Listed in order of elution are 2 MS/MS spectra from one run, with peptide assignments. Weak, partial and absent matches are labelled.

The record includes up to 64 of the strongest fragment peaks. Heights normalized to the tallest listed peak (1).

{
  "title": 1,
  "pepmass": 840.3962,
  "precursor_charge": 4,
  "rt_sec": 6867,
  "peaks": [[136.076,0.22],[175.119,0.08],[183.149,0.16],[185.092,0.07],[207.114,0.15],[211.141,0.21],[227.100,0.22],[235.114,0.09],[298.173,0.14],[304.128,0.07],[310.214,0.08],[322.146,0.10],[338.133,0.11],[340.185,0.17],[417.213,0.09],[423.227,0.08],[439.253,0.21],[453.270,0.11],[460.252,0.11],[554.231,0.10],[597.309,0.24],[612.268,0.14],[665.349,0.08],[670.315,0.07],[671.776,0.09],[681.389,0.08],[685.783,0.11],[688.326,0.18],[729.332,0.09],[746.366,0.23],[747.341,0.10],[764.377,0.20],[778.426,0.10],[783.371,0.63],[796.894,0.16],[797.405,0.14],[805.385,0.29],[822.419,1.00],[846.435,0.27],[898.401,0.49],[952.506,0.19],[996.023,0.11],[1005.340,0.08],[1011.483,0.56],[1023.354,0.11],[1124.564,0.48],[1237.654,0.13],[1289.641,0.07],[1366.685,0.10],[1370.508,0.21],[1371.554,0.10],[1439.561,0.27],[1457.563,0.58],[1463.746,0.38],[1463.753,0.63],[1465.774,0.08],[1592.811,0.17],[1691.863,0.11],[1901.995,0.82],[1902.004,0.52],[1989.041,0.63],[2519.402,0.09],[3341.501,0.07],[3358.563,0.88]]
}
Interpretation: YASIC[Glutathione]QDNGLSPIVEPEILLDGEHGIDR
Probability: 0.75
Measured neutral mass: 3357.556 Da
What each peak is:
  136.076 imm. Y
  175.119 y1+
  185.092 internal-SP
  207.114 a2+
  227.100 internal-EP
  298.173 internal-LSP
  304.128 b3-H2O+
  310.214 internal-PIV
  322.146 b3+
  340.185 internal-PEI
  417.213 b4-H2O+
  439.253 internal-PIVE
  453.270 internal-PEIL
  460.252 y4+
  597.309 y5+
  665.349 internal-PIVEPE
  783.371 y7+
  796.894 y14++
  846.435 y15++
  898.401 y8+
  1011.483 y9+
  1124.564 y10+
  1237.654 y11+
  1366.685 y12+
  1439.561 b11-H2O+
  1457.563 b11+
  1463.746 y13+
  1592.811 y14+
  1691.863 y15+
  1901.995 y17+
  1989.041 y18+
  3358.563 precursor+

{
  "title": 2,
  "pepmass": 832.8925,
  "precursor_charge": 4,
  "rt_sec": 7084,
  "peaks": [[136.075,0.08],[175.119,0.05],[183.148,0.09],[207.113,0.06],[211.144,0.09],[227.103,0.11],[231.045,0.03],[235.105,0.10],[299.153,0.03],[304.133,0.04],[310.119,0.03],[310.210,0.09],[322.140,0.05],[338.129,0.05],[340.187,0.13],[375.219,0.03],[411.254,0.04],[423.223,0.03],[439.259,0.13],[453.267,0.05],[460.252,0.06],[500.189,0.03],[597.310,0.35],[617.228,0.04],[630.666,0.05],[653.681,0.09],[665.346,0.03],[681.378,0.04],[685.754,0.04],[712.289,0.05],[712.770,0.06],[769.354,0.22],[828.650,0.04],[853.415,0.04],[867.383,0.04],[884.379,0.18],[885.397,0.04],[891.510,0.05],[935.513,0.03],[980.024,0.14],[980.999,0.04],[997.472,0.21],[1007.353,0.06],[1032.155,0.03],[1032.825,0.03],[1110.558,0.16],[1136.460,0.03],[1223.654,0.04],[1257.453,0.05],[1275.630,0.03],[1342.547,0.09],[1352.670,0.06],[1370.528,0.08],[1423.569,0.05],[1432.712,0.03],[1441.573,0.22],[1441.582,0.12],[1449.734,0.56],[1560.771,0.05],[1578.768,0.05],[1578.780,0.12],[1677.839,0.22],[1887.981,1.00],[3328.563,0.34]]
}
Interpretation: YASIC[Glutathione]QDNGLAPIVEPEILLDGDHGIDR
Probability: 0.80
Measured neutral mass: 3327.541 Da
What each peak is:
  136.075 imm. Y
  175.119 y1+
  183.148 internal-PI-CO
  207.113 a2+
  211.144 internal-PI
  227.103 internal-EP
  235.105 b2+
  299.153 y5++
  304.133 b3-H2O+
  310.210 internal-PIV
  322.140 b3+
  340.187 internal-PEI
  439.259 internal-PIVE
  460.252 y4+
  597.310 y5+
  653.681 y18+++
  665.346 internal-PIVEPE
  681.378 internal-PEILLD
  769.354 y7+
  828.650 precursor-NH3++++
  884.379 y8+
  980.024 y18++
  997.472 y9+
  1032.155 y26+++
  1110.558 y10+
  1223.654 y11+
  1257.453 b9+
  1342.547 a10+
  1352.670 y12+
  1370.528 b10+
  1423.569 b11-H2O+
  1432.712 y13-NH3+
  1441.573 b11+
  1449.734 y13+
  1560.771 y14-H2O+
  1578.780 y14+
  1677.839 y15+
  1887.981 y17+
  3328.563 precursor+

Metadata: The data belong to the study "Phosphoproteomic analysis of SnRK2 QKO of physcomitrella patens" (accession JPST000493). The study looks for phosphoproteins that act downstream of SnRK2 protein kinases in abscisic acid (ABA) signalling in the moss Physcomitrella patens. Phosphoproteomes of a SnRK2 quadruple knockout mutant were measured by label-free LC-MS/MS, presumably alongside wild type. Digestion of the proteins employed trypsin. The instrument was TripleTOF 5600.